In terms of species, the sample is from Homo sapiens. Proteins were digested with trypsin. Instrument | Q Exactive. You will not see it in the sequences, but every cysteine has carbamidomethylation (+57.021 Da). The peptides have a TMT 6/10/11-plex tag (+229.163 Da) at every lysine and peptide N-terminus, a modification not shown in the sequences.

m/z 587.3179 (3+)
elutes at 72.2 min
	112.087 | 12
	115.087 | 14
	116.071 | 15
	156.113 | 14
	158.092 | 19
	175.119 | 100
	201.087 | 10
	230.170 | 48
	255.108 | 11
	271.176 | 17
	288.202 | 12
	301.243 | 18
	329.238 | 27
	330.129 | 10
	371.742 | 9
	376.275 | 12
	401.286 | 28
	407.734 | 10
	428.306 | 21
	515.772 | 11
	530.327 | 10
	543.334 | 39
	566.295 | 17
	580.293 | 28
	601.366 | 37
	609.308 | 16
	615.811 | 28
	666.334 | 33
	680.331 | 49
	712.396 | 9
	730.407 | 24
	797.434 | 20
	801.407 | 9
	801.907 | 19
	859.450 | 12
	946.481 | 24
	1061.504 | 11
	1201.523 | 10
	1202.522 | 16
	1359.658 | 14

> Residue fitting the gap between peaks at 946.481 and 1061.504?
A gap of 115.023 fits aspartate (D), residue mass 115.027.

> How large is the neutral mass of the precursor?
Neutral mass = 3 × (m/z − 1.00728) = 1758.932 Da.

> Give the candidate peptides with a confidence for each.
- VVDRDSEEAEIIR (confident, 99%)

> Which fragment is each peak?
175.12 [y1 +R], 288.20 [y2 +I], 401.29 [y3 +I], 530.33 [y4 +E], 601.37 [y5 +A], 730.41 [y6 +E], 859.45 [y7 +E], 946.48 [y8 +S], 1061.50 [y9 +D], 609.31 [y10^2 +R], 329.24 [b1 +V], 428.31 [b2 +V], 543.33 [b3 +D], 407.73 [b5^2 +RD], 515.77 [b7^2 +SE], 580.29 [b8^2 +E], 615.81 [b9^2 +A], 1359.66 [b10 +E], 680.33 [b10^2], 158.09 [y1-NH3], 271.18 [y2-NH3], 712.40 [y6-H2O], 797.43 [b5-NH3], 301.24 [a1], 201.09 [internal EA], 330.13 [internal EEA], 112.09 [R-NH3 immonium], 230.17 [cleaved tag]